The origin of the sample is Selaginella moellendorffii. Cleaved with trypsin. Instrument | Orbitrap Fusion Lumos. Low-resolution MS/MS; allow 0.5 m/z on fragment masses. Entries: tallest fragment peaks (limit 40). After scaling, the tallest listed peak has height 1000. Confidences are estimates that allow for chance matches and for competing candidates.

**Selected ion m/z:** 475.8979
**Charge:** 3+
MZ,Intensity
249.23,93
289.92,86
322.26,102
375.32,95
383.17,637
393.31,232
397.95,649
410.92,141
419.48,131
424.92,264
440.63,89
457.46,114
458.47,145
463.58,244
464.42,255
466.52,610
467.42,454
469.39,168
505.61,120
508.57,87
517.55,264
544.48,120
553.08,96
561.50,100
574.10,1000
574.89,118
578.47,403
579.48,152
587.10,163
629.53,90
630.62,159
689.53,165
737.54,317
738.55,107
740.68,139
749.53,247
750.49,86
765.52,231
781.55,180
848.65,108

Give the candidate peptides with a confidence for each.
{"KGM[+15.9949]TAEDVNAAFR": 0.99}

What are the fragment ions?
- y2, 322.26
- y3, 393.31
- y4, 464.42
- y5, 578.47
- y5++, 289.92
- b7, 749.53
- b8, 848.65
- b8++, 424.92
- b10++, 517.55
- b11++, 553.08
- y5-NH3, 561.50
- b10-H2O++, 508.57
- b7++ or y3-H2O, 375.32
- y5 isotope, 579.48
- b7 isotope, 750.49